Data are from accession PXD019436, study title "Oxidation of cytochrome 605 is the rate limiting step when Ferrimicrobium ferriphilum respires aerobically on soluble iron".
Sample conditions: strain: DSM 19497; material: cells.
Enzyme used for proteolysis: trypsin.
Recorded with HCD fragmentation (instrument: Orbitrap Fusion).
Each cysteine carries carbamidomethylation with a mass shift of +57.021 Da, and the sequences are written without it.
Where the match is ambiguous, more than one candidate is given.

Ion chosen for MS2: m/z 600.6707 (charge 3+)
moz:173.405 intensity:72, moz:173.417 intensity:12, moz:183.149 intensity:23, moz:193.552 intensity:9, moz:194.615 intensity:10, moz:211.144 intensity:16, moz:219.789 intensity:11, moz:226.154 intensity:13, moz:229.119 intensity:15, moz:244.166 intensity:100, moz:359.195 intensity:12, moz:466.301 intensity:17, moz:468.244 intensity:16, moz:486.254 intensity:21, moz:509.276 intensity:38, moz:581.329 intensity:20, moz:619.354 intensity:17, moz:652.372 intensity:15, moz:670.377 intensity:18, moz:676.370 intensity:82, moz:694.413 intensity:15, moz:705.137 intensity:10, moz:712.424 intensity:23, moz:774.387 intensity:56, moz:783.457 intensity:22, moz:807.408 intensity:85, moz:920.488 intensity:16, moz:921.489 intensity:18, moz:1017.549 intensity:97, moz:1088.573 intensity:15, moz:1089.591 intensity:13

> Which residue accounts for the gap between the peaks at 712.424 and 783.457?
The interval measures 71.033 and matches alanine (A), residue mass 71.037.

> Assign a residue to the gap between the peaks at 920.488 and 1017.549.
The residue matching the gap of 97.061 is proline (P), residue mass 97.053.

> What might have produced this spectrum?
LDASVLLAPIMGFIDPK
Posterior probability: 0.99

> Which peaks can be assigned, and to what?
183.149 is internal-PI-CO; 211.144 is internal-PI; 226.154 is y2-H2O+; 229.119 is b2+; 244.166 is y2+; 359.195 is y3+; 468.244 is b5-H2O+; 486.254 is b5+; 509.276 is y9++; 581.329 is b6-H2O+; 619.354 is y5+; 676.370 is y6+; 694.413 is b7-H2O+; 712.424 is b7+; 783.457 is b8+; 807.408 is y7+; 920.488 is y8+; 921.489 is y8+ isotope; 1017.549 is y9+; 1088.573 is y10+